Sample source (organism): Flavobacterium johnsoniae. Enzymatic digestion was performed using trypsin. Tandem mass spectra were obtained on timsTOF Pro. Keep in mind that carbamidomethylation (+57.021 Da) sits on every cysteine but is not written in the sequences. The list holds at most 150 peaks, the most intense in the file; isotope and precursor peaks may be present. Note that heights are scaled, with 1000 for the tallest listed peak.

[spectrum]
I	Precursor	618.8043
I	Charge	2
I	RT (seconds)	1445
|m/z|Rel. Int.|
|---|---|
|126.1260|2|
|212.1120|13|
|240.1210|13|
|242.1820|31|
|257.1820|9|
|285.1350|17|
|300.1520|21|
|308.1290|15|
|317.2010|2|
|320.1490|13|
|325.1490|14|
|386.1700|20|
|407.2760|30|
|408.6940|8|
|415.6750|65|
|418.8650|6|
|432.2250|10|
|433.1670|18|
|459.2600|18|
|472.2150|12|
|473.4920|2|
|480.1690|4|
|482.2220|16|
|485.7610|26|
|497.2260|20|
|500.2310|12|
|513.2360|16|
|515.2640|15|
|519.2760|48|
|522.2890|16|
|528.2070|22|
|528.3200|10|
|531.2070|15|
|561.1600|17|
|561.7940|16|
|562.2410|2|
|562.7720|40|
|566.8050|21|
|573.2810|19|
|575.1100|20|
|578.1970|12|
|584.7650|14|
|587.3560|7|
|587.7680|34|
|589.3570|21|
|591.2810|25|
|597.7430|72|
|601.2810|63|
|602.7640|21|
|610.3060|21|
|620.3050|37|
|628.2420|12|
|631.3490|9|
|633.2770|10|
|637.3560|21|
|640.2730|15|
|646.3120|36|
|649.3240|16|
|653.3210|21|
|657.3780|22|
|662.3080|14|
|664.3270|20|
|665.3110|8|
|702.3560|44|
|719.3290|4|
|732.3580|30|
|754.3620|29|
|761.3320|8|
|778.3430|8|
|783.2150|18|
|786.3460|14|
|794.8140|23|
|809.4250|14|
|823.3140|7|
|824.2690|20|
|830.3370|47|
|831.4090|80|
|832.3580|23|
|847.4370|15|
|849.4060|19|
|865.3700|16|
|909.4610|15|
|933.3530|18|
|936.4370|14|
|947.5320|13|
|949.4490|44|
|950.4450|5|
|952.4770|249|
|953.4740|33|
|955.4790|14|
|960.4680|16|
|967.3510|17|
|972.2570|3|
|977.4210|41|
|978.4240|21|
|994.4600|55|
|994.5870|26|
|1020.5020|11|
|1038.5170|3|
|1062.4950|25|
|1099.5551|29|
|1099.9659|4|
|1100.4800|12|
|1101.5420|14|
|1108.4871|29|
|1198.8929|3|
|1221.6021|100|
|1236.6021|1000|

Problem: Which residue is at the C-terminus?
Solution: That is lysine (K).

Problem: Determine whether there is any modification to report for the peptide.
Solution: The answer is no.

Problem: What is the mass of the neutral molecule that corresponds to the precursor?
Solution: The expression (m/z − 1.00728) × 2 evaluates to 1235.594 Da.

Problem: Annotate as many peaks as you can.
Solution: y4 (522.2890); y8 (952.4770); y9 (1099.5551); b2 (285.1350); b4 (500.2310); b5 (601.2810); b7 (830.3370); b7^2 (415.6750); b8 (977.4210); y7-H2O (847.4370); b4-H2O (482.2220); a5 (573.2810); p (1236.6021); y8 isotope (953.4740); b8 isotope (978.4240)

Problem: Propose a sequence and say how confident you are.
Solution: HFSQTNDFLK
Probability: 0.99
Next best: nothing close

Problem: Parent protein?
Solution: Uracil-DNA glycosylase (ung, A5FFT1), residues 203 to 212.

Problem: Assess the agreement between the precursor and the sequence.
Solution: That is an error of +0.5 ppm, since the calculated m/z is 618.8040.

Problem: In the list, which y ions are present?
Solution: y4, y8 and y9.